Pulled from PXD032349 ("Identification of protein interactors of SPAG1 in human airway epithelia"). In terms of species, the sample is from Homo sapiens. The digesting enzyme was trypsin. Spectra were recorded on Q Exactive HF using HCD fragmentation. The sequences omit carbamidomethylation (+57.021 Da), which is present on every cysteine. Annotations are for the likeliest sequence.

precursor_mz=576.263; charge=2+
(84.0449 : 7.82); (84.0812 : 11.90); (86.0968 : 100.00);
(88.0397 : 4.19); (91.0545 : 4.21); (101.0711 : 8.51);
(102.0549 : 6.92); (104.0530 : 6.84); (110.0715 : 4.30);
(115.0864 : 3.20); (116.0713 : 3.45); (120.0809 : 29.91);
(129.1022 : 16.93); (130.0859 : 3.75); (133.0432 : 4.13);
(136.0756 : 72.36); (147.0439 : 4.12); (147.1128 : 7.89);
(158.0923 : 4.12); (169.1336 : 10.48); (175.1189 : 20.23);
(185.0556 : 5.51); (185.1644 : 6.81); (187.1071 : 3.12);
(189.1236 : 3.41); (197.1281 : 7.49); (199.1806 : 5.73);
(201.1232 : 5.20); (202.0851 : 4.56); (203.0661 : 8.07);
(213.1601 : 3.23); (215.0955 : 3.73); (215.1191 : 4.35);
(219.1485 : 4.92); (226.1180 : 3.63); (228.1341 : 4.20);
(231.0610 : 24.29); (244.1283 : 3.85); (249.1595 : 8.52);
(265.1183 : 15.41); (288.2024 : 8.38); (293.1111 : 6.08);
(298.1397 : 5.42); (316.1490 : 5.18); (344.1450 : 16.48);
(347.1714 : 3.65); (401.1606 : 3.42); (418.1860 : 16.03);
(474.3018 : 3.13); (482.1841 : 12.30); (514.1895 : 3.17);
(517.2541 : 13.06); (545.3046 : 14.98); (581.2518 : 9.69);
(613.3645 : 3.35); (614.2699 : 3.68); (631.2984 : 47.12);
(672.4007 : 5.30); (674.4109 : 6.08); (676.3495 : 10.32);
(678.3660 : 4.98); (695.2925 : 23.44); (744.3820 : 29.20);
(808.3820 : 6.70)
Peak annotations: 175.1189 y1 +R; 482.1841 y3 +CM(ox); 581.2518 y4 +V; 695.2925 y5 +N; 808.3820 y6 +L; 231.0610 b2 +DD; 344.1450 b3 +L; 158.0923 y1-NH3; 418.1860 y3-CH4SO; 517.2541 y4-CH4SO; 631.2984 y5-CH4SO; 744.3820 y6-CH4SO; 88.0397 a1; 203.0661 a2; 316.1490 a3; 86.0968 imm(L/I); 104.0530 imm(M); 133.0432 imm(C(cam))
Likeliest peptide: DDLLNVCM(ox)R
Posterior probability: 99%
Modifications: oxidation on M8
Calculated mass: 1150.5111 Da
Intensity explained: 49%
Bond coverage: 6 of 8
Taxon: Homo sapiens
Precursor neutral mass: 1150.511 Da
Order not fixed by the main ion series: C7-M8